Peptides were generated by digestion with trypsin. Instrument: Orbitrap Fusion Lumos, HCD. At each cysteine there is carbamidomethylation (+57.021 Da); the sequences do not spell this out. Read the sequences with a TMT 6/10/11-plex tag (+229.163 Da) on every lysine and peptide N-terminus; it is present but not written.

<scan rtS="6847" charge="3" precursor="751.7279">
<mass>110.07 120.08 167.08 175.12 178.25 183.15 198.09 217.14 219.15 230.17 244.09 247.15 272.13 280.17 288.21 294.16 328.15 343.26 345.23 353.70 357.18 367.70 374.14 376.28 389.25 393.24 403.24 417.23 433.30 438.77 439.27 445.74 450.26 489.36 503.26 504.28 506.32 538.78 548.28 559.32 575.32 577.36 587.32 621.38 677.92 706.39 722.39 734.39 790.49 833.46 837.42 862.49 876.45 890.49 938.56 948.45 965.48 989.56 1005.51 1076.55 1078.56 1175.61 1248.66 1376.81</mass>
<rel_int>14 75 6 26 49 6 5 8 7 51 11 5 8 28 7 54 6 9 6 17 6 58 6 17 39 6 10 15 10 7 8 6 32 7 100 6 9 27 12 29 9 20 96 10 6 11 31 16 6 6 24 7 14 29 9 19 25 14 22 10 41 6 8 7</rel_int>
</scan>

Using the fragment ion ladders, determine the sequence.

The neutral mass calculated from the precursor m/z 751.7279 and charge 3+ is 2252.162 Da.

Reading from the C-terminal end, the y series starts at water plus a proton (19.018):
y1 175.12: +156.10 = R
y2 288.21: +113.09 = L/I
y3 389.25: +101.04 = T
y4 504.28: +115.03 = D
y5 575.32: +71.04 = A
y6 722.39: +147.07 = F
y7 837.42: +115.03 = D
y8 965.48: +128.06 = Q
y9 1078.56: +113.08 = L/I
y11 1248.66: +170.10 = possibly A + V, or G + L/I (order not shown)
Delta mass, final y ion to intact peptide (MH+): 1004.51 = an unread stretch

b ladder (N-terminus first), start = proton (1.007):
b1 393.24: +392.23 = Y with the terminal +229.16
b2 450.26: +57.02 = G
b3 587.32: +137.06 = H
b4 734.39: +147.07 = F
b5 833.46: +99.07 = V
b7 1005.51: +172.05 = possibly D + G (order not shown)
b8 1076.55: +71.04 = A
b9 1175.61: +99.06 = V

Combined: YGHFV[172.05]AVLQDFADTLR. These steps give only the mass of each gap. Each L may be isoleucine.

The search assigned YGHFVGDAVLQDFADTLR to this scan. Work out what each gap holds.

172.05: GD, 172.048 by calculation
Total: 2252.143 Da calculated, 2252.162 Da from the precursor.

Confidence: 99%
Matched peaks:
175.12: y1
288.21: y2
389.25: y3
504.28: y4
575.32: y5
722.39: y6
837.42: y7
965.48: y8
1078.56: y9
1248.66: y11
393.24: b1
450.26: b2
587.32: b3
294.16: b3 2+
734.39: b4
367.70: b4 2+
833.46: b5
417.23: b5 2+
445.74: b6 2+
1005.51: b7
503.26: b7 2+
1076.55: b8
538.78: b8 2+
1175.61: b9
948.45: y8-NH3
559.32: a3
706.39: a4
219.15: int(FV-CO)
244.09: int(QD)
247.15: int(FV)
272.13: int(VGD)
357.18: int(LQD)
110.07: immonium H
120.08: immonium F
230.17: intact tag